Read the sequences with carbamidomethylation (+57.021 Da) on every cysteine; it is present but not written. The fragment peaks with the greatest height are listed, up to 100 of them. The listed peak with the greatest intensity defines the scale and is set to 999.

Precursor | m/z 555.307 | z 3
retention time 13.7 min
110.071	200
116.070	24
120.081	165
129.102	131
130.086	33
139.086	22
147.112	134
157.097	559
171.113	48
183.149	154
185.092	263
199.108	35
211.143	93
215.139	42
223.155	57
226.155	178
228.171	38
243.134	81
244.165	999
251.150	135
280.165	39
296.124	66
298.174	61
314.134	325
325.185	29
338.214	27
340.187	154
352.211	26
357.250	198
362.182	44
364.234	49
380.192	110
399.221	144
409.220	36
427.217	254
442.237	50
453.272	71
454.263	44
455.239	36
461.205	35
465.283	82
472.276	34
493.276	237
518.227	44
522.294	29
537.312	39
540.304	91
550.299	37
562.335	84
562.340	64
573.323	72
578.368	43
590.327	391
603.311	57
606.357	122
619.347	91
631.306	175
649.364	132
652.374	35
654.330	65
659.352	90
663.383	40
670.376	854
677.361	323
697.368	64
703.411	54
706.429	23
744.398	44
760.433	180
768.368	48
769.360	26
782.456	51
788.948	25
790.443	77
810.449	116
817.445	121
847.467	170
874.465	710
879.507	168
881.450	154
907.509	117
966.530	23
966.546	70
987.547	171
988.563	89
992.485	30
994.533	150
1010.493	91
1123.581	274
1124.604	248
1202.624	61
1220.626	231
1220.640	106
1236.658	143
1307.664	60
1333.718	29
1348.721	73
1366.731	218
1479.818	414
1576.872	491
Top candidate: SPLELHIGFPTDIPK
Estimated probability: 0.50
Next best: SPLELHIGFPTDLPK, 0.50
Mass alone cannot separate the I and L versions.
Measured neutral mass: 1662.899 Da
Peak labels under the best match: [(244.165, "y2"), (670.376, "y6"), (874.465, "y8"), (157.097, "a2"), (1576.872, "y14"), (1479.818, "y13"), (590.327, "internal PLELH"), (314.134, "internal PTD"), (677.361, "b6"), (185.092, "b2"), (427.217, "b4"), (1124.604, "y10"), (493.276, "internal LELH"), (1366.731, "y12"), (110.071, "immonium H"), (357.250, "y3"), (226.155, "y2-H2O"), (987.547, "y9"), (847.467, "b8"), (120.081, "immonium F"), (340.187, "internal PLE"), (183.149, "internal PL-CO"), (994.533, "b9"), (399.221, "a4"), (251.150, "internal LH"), (147.112, "y1"), (649.364, "a6"), (129.102, "y1-H2O"), (817.445, "y7"), (380.192, "internal ELH"), (211.143, "internal PL"), (540.304, "b5"), (619.347, "y11++"), (659.352, "b6-H2O"), (243.134, "internal LE"), (790.443, "b7"), (1348.721, "y12-H2O"), (573.323, "y5"), (453.272, "internal PLEL"), (296.124, "internal PTD-H2O"), (654.330, "b12++"), (298.174, "b3"), (1307.664, "b12"), (223.155, "internal LH-CO"), (703.411, "internal PLELHI"), (364.234, "internal LHI"), (171.113, "internal IG"), (454.263, "y4-H2O"), (362.182, "internal ELH-H2O"), (215.139, "internal LE-CO"), (280.165, "b3-H2O"), (409.220, "y7++"), (455.239, "internal HIGF"), (199.108, "internal PT"), (461.205, "internal FPTD"), (472.276, "y4"), (130.086, "y1-NH3"), (522.294, "b5-H2O")]

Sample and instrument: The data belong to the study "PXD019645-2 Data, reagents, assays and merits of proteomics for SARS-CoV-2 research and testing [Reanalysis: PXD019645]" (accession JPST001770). Digest: trypsin. Acquired on Orbitrap Fusion Lumos.